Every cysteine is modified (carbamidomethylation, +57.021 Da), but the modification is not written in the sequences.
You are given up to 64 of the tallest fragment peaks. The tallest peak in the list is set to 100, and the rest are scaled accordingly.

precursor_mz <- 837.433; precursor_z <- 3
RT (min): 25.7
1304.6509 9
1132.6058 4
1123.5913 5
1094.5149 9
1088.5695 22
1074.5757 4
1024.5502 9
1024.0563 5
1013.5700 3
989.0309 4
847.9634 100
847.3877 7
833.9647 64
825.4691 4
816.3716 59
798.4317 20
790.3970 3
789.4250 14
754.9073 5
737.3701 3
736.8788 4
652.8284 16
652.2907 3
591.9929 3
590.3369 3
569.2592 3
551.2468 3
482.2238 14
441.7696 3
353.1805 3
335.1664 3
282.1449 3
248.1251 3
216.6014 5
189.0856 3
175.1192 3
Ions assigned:
- ST internal, 189.0856
- y3, 248.1251
- PPS internal, 282.1449
- PPSA internal, 353.1805
- b8(2+), 441.7696
- PPSAE internal, 482.2238
- PPSAES internal, 569.2592
- b11(2+), 590.3369
- b14(2+), 754.9073
- b15-H2O(2+), 789.4250
- b15(2+), 798.4317
- y9, 816.3716
- b16(2+), 847.9634
- b20(2+), 1024.0563
- b20(2+) iso1, 1024.5502
- b21(2+), 1088.5695
- b22-NH3(2+), 1123.5913
Likeliest peptide: RASRPVSKPAESLESVPPSAESTGA
Chance of being right: 90%
Calculated mass: 2509.2772 Da | Explained intensity: 64% | Bond coverage: 8 of 24 | Source protein: Ribonuclease E (FRAAL1923, Q0RPG0) | Taxon: Frankia alni | Stretches of unproven order: R1-K8, P9-E11, S12-E14, P17-A20, T23-A25

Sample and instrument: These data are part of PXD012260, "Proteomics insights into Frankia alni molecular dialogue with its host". The biological material was derived from Frankia alni ACN14a. Experimental condition: strain: ACN14a. Protease for the digest: trypsin. The peptides were measured on Q Exactive.